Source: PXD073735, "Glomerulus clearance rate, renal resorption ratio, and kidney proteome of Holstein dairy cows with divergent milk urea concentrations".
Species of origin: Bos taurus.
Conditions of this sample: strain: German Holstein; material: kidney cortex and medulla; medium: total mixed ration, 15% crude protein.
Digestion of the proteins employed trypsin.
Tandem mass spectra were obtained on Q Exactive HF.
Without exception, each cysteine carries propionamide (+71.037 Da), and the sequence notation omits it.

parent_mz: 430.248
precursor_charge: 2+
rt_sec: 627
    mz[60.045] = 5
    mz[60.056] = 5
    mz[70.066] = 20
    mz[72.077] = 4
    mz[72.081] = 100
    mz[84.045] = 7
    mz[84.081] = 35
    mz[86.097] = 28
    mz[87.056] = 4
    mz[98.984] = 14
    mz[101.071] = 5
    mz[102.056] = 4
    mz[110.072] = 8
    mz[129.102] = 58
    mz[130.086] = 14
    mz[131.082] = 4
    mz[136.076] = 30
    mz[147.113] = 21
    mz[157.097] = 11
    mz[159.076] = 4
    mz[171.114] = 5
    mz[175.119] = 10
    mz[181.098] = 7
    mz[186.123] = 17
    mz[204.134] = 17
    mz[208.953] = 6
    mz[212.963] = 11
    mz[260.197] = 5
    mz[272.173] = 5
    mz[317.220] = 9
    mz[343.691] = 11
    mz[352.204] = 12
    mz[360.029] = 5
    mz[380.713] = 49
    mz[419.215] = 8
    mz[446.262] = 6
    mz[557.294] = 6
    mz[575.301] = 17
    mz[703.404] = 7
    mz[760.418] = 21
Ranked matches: {"VGKEELGK": "99%"}
Mods: none
Molecular formula: C37H66N10O13
Matched intensity: 74%
Bonds covered: 7 of 7
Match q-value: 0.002
Source protein: Hypoxia up-regulated protein 1 (HYOU1, A0A3Q1MJM1)
Species: Bos taurus
Precursor neutral mass: 858.481 Da
Specificity: one end was not made by the enzyme
Order not fixed by the main ion series: none
Identified fragments: Imm-V (72.081), Imm-E-H2O (84.045), Imm-K-NH3 (84.081), Imm-L/I (86.097), Imm-E (102.056), a(2) (129.102), y(1)-NH3 (130.086), y(1) (147.113), b(2) (157.097), LG internal (171.114), y(2)-H2O (186.123), y(2) (204.134), y(3) (317.220), y(6)-NH3++ (343.691), y(6)++ (352.204), y(7)++ (380.713), y(4) (446.262), y(5)-H2O (557.294), y(5) (575.301), y(6) (703.404), y(7) (760.418)